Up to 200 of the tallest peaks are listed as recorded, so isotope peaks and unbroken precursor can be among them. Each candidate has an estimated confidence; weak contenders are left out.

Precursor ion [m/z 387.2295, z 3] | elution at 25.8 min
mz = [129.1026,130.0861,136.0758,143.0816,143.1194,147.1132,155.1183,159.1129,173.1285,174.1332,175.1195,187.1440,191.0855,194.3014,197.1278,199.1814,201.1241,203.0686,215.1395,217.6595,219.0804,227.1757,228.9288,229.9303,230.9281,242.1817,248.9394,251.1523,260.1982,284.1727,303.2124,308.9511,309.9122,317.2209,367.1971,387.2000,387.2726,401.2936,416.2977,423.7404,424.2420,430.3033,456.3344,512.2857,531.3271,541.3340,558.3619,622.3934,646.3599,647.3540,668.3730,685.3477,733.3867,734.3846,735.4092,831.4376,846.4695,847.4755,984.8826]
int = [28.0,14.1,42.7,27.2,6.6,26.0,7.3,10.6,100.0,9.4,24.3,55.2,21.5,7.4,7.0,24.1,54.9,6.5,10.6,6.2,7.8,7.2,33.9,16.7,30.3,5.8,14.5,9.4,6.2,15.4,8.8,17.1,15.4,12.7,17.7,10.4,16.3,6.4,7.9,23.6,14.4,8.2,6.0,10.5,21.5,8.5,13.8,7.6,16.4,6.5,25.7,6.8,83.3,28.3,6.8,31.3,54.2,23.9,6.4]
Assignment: ILSINDMLLK
ID confidence: high, 99%
Chemical formula: C52H94N12O15S
Precursor error: -1.3 ppm
Intensity explained: 36%
Bonds covered: 7 of 9
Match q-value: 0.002
Precursor neutral mass: 1158.667 Da
Order not shown by the fragments: D6-M7
Fragment ions: y_1-H2O at 129.10, y_1-NH3 at 130.09, y_1 at 147.11, y_3++ at 187.14, a_2 at 199.18, b_2 at 227.18, y_2 at 260.20, y_6++ at 367.20, y_7++ at 423.74, y_7++ M+1 at 424.24, b_5 at 541.33, y_6 at 733.39, y_6 M+1 at 734.38, y_7 at 846.47, y_7 M+1 at 847.48

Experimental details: Experimental condition: organism: Plasmodium falciparum; strain: NF54; extract: streptavidin pull-down of biotinylated proteins; method: nanoLC-MS/MS Orbitrap Exploris 480 DDA positive mode. The peptides result from digestion with trypsin. Note that fragmentation was by HCD.